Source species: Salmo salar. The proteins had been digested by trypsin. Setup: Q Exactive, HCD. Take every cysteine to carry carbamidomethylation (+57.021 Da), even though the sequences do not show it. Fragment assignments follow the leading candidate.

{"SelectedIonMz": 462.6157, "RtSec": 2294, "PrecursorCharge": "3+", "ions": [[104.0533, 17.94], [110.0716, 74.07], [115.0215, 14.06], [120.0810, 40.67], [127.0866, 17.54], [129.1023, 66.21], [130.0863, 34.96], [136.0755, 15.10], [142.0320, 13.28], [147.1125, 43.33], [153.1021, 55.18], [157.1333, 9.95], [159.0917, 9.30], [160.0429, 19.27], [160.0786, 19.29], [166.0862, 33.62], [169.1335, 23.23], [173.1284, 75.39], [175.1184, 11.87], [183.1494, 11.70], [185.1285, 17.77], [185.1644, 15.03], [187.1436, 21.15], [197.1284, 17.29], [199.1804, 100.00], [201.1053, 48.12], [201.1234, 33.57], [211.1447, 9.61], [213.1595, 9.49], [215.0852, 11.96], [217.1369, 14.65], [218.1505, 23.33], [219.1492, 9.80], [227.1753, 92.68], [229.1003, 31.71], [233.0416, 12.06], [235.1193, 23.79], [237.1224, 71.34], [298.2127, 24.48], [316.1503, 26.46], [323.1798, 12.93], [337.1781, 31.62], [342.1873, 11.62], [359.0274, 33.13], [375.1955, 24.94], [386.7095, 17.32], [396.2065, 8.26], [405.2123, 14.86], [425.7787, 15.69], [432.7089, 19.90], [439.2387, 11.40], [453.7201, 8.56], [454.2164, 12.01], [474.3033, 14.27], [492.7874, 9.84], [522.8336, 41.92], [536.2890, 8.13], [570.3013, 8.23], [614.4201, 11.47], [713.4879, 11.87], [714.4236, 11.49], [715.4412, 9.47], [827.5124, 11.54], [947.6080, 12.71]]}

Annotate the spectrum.
104.0533 = Imm-M, 110.0716 = Imm-H, 129.1023 = y(1)-H2O, 130.0863 = y(1)-NH3, 147.1125 = y(1), 201.1053 = a(2), 201.1234 = y(2)-NH3, 218.1505 = y(2), 229.1003 = b(2), 298.2127 = int(LAI), 337.1781 = b(6)(2+), 342.1873 = b(3), 386.7095 = b(7)(2+), 425.7787 = y(8)(2+), 439.2387 = b(4), 474.3033 = y(9)(2+), 492.7874 = b(9)(2+), 522.8336 = y(10)(2+), 536.2890 = b(5), 614.4201 = y(6), 713.4879 = y(7), 947.6080 = y(9)

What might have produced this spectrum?
PMLPPHVVLAIAK (confidence 0.99)

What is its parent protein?
Albumin 1 (alb1, P21848), residues 165 to 177 (shared; other genes: 1).

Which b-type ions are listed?
b2, b3, b4, b5, b6, b7 and b9.